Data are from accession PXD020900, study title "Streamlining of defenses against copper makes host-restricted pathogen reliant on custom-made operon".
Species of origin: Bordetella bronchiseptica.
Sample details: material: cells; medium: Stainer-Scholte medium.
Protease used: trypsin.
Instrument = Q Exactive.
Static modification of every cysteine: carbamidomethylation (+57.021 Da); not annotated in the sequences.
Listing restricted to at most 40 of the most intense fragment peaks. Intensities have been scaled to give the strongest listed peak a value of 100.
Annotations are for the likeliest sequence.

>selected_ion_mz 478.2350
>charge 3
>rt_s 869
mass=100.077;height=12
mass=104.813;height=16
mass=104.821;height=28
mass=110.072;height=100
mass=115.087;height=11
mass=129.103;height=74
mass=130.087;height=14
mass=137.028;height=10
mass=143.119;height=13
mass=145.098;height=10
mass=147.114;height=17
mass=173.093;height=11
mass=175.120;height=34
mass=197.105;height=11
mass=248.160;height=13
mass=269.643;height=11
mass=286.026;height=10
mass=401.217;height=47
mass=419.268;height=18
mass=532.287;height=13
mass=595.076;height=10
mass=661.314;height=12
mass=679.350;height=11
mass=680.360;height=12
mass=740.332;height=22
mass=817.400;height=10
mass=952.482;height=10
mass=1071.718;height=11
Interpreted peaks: 110.072 = H immonium | 401.217 = y3 | 175.120 = y1 | 740.332 = y6 | 173.093 = b2 | 269.643 = y4++ | 145.098 = a2 | 952.482 = y8
Sequence: ATGNHIVDSHPER
Match confidence: 99%
Mods: none; Elemental formula: C59H93N21O21; Precursor error: -1.6 ppm; Intensity explained: 43%; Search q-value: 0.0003; Protein's organism: Bordetella bronchiseptica; Order not shown by the fragments: A1-T2, G3-H5, I6-V7, D8-S9, P11-E12